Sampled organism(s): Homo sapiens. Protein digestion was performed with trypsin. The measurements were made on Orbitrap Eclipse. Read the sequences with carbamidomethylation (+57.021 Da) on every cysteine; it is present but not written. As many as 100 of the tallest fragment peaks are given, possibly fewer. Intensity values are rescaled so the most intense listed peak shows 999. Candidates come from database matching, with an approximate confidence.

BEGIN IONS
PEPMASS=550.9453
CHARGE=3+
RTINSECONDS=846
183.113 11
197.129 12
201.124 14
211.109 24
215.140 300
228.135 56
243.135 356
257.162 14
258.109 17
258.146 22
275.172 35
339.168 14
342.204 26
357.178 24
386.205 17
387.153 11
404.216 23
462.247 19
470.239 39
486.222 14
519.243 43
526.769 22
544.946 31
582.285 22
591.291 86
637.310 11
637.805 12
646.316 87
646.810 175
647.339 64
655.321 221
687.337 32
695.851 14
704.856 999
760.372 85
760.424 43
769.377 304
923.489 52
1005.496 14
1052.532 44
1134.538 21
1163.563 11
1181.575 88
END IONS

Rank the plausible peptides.
LEVQEEYIKDEQK, probability 99%

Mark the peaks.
[(275.172, "y2"), (404.216, "y3"), (519.243, "y4"), (647.339, "y5"), (760.424, "y6"), (923.489, "y7"), (462.247, "y7 2+"), (1052.532, "y8"), (526.769, "y8 2+"), (1181.575, "y9"), (591.291, "y9 2+"), (655.321, "y10 2+"), (704.856, "y11 2+"), (470.239, "y11 3+"), (769.377, "y12 2+"), (243.135, "b2"), (342.204, "b3"), (257.162, "y2-H2O"), (258.146, "y2-NH3"), (386.205, "y3-H2O"), (1163.563, "y9-H2O"), (646.316, "y10-H2O 2+"), (646.810, "y10-NH3 2+"), (695.851, "y11-H2O 2+"), (760.372, "y12-H2O 2+"), (582.285, "b5-NH3"), (215.140, "a2"), (544.946, "precursor-H2O 3+"), (228.135, "int VQ"), (258.109, "int QE"), (339.168, "int EVQ-H2O"), (357.178, "int EVQ"), (387.153, "int QEE"), (486.222, "int EVQE")]